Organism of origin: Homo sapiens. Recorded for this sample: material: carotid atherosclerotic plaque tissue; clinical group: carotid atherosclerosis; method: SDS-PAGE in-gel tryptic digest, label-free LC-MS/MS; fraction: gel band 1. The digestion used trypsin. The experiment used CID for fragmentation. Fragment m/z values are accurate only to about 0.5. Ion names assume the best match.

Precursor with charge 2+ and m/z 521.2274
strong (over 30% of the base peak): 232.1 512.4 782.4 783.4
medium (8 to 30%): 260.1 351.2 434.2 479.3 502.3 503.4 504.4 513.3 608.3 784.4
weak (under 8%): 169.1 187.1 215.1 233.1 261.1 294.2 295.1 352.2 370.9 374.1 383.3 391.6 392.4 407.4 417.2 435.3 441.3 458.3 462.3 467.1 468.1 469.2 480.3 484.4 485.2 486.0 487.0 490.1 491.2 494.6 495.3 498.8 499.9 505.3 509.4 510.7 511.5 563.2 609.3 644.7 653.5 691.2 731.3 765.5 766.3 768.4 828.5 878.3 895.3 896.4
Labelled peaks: 294.2 -> y2, 351.2 -> y3, 479.3 -> y4, 608.3 -> y5, 782.4 -> y6, 441.3 -> y7++, 260.1 -> b2, 434.2 -> b3, 563.2 -> b4, 691.2 -> b5, 895.3 -> b7, 462.3 -> y4-NH3, 731.3 -> b6-NH3, 878.3 -> b7-NH3, 232.1 -> a2, 512.4 -> parent-H2O++, 352.2 -> y3 isotope, 435.3 -> b3 isotope, 480.3 -> y4 isotope, 609.3 -> y5 isotope, 783.4 -> y6 isotope, 896.4 -> b7 isotope
Candidates, best first:
1) C[Carbamidomethyl]VC[Propionamide]EQGFK (confidence 90%)
Modified residues: carbamidomethylation on C1 and propionamide on C3; Error: -1.6 ppm; Explained intensity: 66%; Protein match: Tenascin (TNC, P24821); Position in protein: 454-461; Organism: Homo sapiens; Order taken from the database: none